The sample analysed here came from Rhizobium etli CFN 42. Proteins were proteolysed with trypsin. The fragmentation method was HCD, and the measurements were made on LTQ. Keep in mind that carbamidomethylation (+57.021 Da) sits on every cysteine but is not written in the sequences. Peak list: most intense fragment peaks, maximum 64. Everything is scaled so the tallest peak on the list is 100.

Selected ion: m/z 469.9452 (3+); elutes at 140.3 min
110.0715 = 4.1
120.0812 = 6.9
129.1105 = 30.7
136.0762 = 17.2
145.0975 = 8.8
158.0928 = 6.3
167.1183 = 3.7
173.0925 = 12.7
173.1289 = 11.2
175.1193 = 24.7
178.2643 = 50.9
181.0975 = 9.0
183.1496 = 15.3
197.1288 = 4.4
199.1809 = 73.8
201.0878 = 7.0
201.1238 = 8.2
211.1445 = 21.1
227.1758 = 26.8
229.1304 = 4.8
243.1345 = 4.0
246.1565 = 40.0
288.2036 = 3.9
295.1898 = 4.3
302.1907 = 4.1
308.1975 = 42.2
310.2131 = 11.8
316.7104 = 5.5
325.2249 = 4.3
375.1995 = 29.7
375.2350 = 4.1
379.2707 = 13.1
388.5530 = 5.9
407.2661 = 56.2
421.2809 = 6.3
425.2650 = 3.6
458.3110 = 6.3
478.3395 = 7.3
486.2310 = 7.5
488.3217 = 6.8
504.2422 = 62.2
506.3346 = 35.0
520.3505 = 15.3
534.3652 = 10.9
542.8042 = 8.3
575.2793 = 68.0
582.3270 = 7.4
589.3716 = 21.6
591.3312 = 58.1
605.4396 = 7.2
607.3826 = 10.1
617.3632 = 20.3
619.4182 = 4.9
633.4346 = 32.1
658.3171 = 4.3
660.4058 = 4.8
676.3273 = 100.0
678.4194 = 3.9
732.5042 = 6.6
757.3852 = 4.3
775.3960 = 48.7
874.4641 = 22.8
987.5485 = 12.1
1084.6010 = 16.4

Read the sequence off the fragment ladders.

With m/z 469.9452 and charge 3+, the precursor has a neutral mass of 1406.814 Da.

The y-ion series, read from the C-terminus, with a start of 19.018 (water plus a proton):
y1 175.1193: +156.1015 = R
y2 246.1565: +71.0372 = A
y3 375.1995: +129.0430 = E
y4 504.2422: +129.0427 = E
y5 575.2793: +71.0371 = A
y6 676.3273: +101.0480 = T
y7 775.3960: +99.0687 = V
y8 874.4641: +99.0681 = V
y9 987.5485: +113.0844 = L/I
y10 1084.6010: +97.0525 = P
Between the last y ion and the whole peptide (MH+): 323.22 = an unresolved gap

b ladder from the N-terminus, baseline proton = 1.007:
b2 227.1758: +226.1685 = perhaps L/I + L/I
b4 421.2809: +194.1051 = perhaps P + P
b5 534.3652: +113.0843 = L/I
b6 633.4346: +99.0694 = V
b7 732.5042: +99.0696 = V

Joining the ladders at b 227.1758 and y 1084.6010: 97.05 = P

From these steps alone: [gap 226.1685]PPLVVTAEEAR. Read L as L or I.

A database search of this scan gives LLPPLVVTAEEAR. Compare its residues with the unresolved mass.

LL accounts for the 226.1685 gap (calc. 226.168).
Whole peptide: calculated 1406.813 Da, measured 1406.814.

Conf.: high
Marked peaks: 175.12 [y1+]; 246.16 [y2+]; 375.20 [y3+]; 504.24 [y4+]; 575.28 [y5+]; 676.33 [y6+]; 775.40 [y7+]; 874.46 [y8+]; 987.55 [y9+]; 1084.60 [y10+]; 542.80 [y10++]; 591.33 [y11++]; 227.18 [b2+]; 421.28 [b4+]; 534.37 [b5+]; 633.43 [b6+]; 732.50 [b7+]; 158.09 [y1-NH3+]; 229.13 [y2-NH3+]; 486.23 [y4-H2O+]; 658.32 [y6-H2O+]; 757.39 [y7-H2O+]; 582.33 [y11-H2O++]; 199.18 [a2+]; 605.44 [a6+]; 145.10 [int TA-CO]; 173.09 [int TA]; 173.13 [int VT-CO]; 183.15 [int LP-CO]; 201.09 [int AE]; 201.12 [int VT]; 211.14 [int LP]; 308.20 [int LPP]; 310.21 [int PLV]; 407.27 [int PPLV]; 506.33 [int PPLVV]; 607.38 [int PPLVVT]